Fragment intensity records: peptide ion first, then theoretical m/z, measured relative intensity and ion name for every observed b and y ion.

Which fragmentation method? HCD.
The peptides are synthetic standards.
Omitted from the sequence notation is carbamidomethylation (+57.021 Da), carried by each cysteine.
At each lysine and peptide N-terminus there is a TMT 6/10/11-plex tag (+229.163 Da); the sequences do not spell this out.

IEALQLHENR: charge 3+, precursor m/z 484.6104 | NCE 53
(175.119, 16.0)[y1] (278.135, 3.0)[y4++] (289.162, 18.0)[y2]
(343.254, 37.0)[b1] (418.204, 10.0)[y3] (472.297, 100.0)[b2]
(543.334, 44.0)[b3] (555.263, 6.0)[y4] (656.418, 6.0)[b4]
(668.347, 2.0)[y5] (784.477, 1.0)[b5]

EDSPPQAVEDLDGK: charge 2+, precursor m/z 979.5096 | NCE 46
(359.213, 32.0)[b1] (376.276, 8.0)[y1] (433.297, 51.0)[y2]
(474.240, 100.0)[b2] (548.324, 8.0)[y3] (561.272, 24.0)[b3]
(658.325, 6.0)[b4] (661.408, 8.0)[y4] (755.377, 1.0)[b5]
(776.435, 3.0)[y5] (883.436, 5.0)[b6] (905.478, 3.0)[y6]
(954.473, 2.0)[b7] (1004.546, 1.0)[y7] (1075.583, 1.0)[y8]

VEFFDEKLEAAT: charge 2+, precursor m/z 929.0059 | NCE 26
(329.239, 10.0)[b1] (458.281, 10.0)[b2] (605.350, 6.7)[b3]
(677.376, 10.0)[b7++] (733.918, 16.7)[b8++] (752.418, 5.0)[b4]
(798.440, 58.3)[b9++] (833.958, 55.0)[b10++] (861.524, 6.7)[y6]
(867.445, 28.3)[b5] (869.477, 100.0)[b11++] (990.567, 25.0)[y7]
(996.488, 5.0)[b6] (1105.594, 5.0)[y8] (1252.662, 5.0)[y9]
(1399.731, 10.0)[y10] (1528.773, 11.7)[y11]

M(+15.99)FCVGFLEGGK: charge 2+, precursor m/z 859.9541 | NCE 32
(376.276, 59.0)[y1] (377.206, 34.0)[b1] (433.297, 14.0)[y2]
(490.319, 89.0)[y3] (524.274, 10.0)[b2] (619.361, 49.0)[y4]
(684.305, 24.0)[b3] (732.445, 42.0)[y5] (783.373, 12.0)[b4]
(840.395, 8.0)[b5] (879.514, 23.0)[y6] (936.535, 100.0)[y7]
(987.463, 12.0)[b6] (1035.604, 32.0)[y8] (1100.547, 10.0)[b7]
(1195.634, 32.0)[y9] (1229.590, 13.0)[b8] (1286.611, 3.0)[b9]
(1342.703, 43.0)[y10]

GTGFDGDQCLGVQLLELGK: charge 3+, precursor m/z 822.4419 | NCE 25
(376.276, 25.0)[y1] (433.297, 100.0)[y2] (515.329, 2.0)[y7++]
(546.381, 34.0)[y3] (592.329, 3.0)[b4] (675.424, 43.0)[y4]
(788.508, 28.0)[y5] (879.405, 5.0)[b7] (901.592, 12.0)[y6]
(1007.463, 10.0)[b8] (1029.651, 12.0)[y7] (1167.494, 11.0)[b9]
(1185.740, 5.0)[y9] (1280.578, 14.0)[b10] (1337.599, 11.0)[b11]
(1436.668, 15.0)[b12] (1564.726, 5.0)[b13]

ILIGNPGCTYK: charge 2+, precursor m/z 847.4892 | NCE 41
(343.254, 100.0)[b1] (376.276, 39.0)[y1] (456.338, 96.0)[b2]
(477.749, 3.0)[y6++] (539.339, 24.0)[y2] (569.422, 31.0)[b3]
(626.444, 24.0)[b4] (640.387, 17.0)[y3] (740.487, 33.0)[b5]
(800.417, 12.0)[y4] (857.439, 9.0)[y5] (894.561, 3.0)[b7]
(954.492, 65.0)[y6] (1054.592, 2.0)[b8] (1068.535, 5.0)[y7]
(1125.556, 17.0)[y8] (1238.640, 8.0)[y9] (1351.724, 6.0)[y10]

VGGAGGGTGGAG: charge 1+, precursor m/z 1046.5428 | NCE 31
(329.239, 100.0)[b1] (386.260, 47.0)[b2] (443.282, 59.0)[b3]
(476.210, 24.0)[y7] (514.319, 95.0)[b4] (571.340, 54.0)[b5]
(628.362, 62.0)[b6] (685.383, 43.0)[b7] (718.311, 43.0)[y11]
(786.431, 99.0)[b8] (843.452, 44.0)[b9] (900.474, 62.0)[b10]
(971.511, 66.0)[b11]

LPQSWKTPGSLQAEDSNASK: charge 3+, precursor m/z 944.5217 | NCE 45
(343.254, 100.0)[b1] (376.276, 42.0)[y1] (440.307, 7.0)[b2]
(463.308, 44.0)[y2] (534.345, 25.0)[y3] (568.366, 15.0)[b3]
(599.871, 9.0)[b6++] (648.388, 14.0)[y4] (650.395, 6.0)[b7++]
(655.398, 17.0)[b4] (727.432, 4.0)[b9++] (735.420, 36.0)[y5]
(770.948, 4.0)[b10++] (827.490, 2.0)[b11++] (841.477, 8.0)[b5]
(850.447, 14.0)[y6] (891.519, 2.0)[b12++] (979.489, 10.0)[y7]
(1050.526, 12.0)[y8] (1178.585, 3.0)[y9] (1291.669, 2.0)[y10]
(1299.782, 2.0)[b7] (1378.701, 1.0)[y11] (1435.723, 1.0)[y12]
(1532.775, 4.0)[y13]